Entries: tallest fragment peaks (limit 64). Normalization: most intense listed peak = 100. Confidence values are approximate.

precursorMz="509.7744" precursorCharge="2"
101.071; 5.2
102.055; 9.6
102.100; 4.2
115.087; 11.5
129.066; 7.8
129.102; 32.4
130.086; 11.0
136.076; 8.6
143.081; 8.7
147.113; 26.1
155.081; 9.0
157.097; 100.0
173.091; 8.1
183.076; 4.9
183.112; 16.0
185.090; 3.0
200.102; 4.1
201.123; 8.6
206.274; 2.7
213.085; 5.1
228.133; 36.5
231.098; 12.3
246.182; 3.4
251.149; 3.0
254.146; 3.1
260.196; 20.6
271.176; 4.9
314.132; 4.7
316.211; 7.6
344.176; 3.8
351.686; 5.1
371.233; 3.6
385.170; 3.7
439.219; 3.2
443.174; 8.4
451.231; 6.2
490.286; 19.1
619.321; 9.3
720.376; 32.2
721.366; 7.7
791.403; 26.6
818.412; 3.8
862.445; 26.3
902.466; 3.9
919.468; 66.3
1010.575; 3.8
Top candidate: VGAATETELK
How sure: confident
Modifications: none
Matched intensity: 82%
Bond coverage: 8 of 9
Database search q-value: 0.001
Measured neutral mass: 1017.534 Da
Residues the ladder does not order: T7-E8
Fragment matches: 101.07 int(GA-CO), 102.06 immonium E, 115.09 int(AA-CO), 129.07 int(GA), 129.10 a2, 130.09 y1-NH3, 143.08 int(AA), 147.11 y1, 155.08 int(AT-H2O), 157.10 b2, 173.09 int(AT), 200.10 int(GAA), 213.09 int(TE-H2O), 228.13 b3, 231.10 int(TE), 260.20 y2, 351.69 y6-H2O(2+), 371.23 y3-H2O, 451.23 y9-H2O(2+), 490.29 y4, 619.32 y5, 720.38 y6, 791.40 y7, 862.45 y8, 919.47 y9

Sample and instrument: The proteins underwent trypsin digestion. Instrument for these spectra: Q Exactive. Peaks come from MaxQuant's processed lists, in which most multiply charged fragments are given as 1+.